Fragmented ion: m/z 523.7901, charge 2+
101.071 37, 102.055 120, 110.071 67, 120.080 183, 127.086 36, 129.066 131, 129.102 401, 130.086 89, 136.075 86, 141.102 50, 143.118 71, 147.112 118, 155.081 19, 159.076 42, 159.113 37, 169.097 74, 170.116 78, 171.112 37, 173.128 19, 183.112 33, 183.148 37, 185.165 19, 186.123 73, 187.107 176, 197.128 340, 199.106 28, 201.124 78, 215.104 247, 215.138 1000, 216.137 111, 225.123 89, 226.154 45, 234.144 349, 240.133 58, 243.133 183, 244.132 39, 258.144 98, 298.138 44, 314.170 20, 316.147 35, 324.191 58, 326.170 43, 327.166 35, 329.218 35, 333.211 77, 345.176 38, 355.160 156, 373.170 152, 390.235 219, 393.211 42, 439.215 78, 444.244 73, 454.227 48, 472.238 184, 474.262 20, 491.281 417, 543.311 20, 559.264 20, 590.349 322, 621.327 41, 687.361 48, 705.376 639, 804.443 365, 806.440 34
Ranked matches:
1. EIVDVTGVSK 99%
Mods: none
Chemical formula: C45H79N11O17
Share of listed intensity explained: 72%
Cleavages seen: 8 of 9
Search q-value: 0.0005
Order not fixed by the main ion series: E1-I2
Peaks accounted for: a2 215.138 | y7 705.376 | y5 491.281 | y1-H2O 129.102 | y8 804.443 | y2 234.144 | y6 590.349 | internal VD 215.104 | y4 390.235 | b2 243.133 | internal VS 187.107 | internal DVTG 373.170 | a1 102.055 | y1 147.112 | internal VTG 258.144 | y1-NH3 130.086 | b2-H2O 225.123 | b4-H2O 439.215 | internal VT 201.124 | y3 333.211 | internal VS-H2O 169.097 | internal VTG-H2O 240.133 | b3-H2O 324.191 | y7-H2O 687.361 | internal DVT-H2O 298.138 | internal TG 159.076 | internal TGVS 345.176 | internal VS-CO 159.113 | internal DVT 316.147 | internal VT-H2O 183.112 | internal VDV 314.170 | internal VT-CO 173.128

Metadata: Origin (species): Bacillus subtilis subsp. subtilis str. 168. Experimental condition: strain: 168 trp+; material: cells (intracellular proteins); extract: Lys-C digest; method: Q Exactive, HCD. Fragmentation method: HCD.